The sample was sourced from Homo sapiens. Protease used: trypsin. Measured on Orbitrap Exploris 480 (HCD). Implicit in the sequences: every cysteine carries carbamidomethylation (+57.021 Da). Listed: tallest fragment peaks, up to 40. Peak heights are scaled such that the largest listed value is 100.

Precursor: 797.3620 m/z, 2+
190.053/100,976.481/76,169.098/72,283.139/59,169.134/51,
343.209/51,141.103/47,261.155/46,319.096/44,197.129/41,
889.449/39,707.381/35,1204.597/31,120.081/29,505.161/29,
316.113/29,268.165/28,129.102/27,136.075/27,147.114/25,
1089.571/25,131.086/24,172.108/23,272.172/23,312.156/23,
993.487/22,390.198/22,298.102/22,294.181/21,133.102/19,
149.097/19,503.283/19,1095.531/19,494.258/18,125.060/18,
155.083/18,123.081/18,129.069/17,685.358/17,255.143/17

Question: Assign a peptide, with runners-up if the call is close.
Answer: [+42.0106]-M[+15.9949]EADLSGFNIDAPR (prob. 99%)

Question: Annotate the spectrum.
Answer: 190.05 b1, 976.48 y9, 343.21 y3, 319.10 b2, 889.45 y8, 1204.60 y11, 120.08 imm. F, 505.16 b4, 316.11 EAD internal, 1089.57 y10, 272.17 y2, 298.10 EAD-18 internal, 685.36 y6, 255.14 y2-17

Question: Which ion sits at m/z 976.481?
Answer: For m/z 976.481, the assignment is y9: the last 9 residues (SGFNIDAPR), charge 1+.

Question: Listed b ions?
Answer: b1, b2 and b4.

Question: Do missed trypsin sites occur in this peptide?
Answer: Missed cleavages: none.